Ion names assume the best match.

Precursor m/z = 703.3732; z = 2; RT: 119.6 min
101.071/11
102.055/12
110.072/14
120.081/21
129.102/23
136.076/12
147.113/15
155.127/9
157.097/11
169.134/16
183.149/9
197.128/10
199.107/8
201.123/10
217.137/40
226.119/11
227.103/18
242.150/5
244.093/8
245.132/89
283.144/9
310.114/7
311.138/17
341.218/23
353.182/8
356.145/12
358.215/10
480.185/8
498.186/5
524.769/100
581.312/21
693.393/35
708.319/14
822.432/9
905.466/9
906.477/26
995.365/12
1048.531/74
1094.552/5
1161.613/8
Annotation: 147.113 [y1 +K]; 341.218 [y3 +PP]; 693.393 [y7]; 822.432 [y8 +E]; 1048.531 [y10 +PE]; 524.769 [y10(2+)]; 1161.613 [y11 +L]; 581.312 [y11(2+)]; 245.132 [b2 +LM]; 358.215 [b3 +L]; 129.102 [y1-18]; 217.137 [a2]; 199.107 [internal PE-28]; 227.103 [internal PE]; 353.182 [internal PPSA]; 356.145 [internal PEE]; 102.055 [E immonium]
Possible sequences:
1. LMLPEEPPSAPPK (secure, 99%)
Elemental formula: C64H104N14O19S
Calculated mass: 1404.7323 Da
Precursor error: -0.3 ppm
Matched intensity: 66%
Bonds covered: 6 of 12
From protein: Protein sidekick-1 (SDK1, Q7Z5N4)
Position in protein: 761-773
Taxon: Homo sapiens
Residues the ladder does not order: L1-M2, P4-E5, P7-A10

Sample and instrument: Sample species: Homo sapiens. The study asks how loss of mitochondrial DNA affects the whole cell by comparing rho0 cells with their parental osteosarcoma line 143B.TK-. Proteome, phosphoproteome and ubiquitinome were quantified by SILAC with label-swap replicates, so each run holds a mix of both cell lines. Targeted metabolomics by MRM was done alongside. The sample: material: cells; strain: 143B.TK- and its rho0 derivative (mixed); method: SILAC labelling, Q Exactive; silac mix: rho0 cells versus parental 143B.TK- cells. The peptides result from digestion with trypsin. Fragmented by HCD.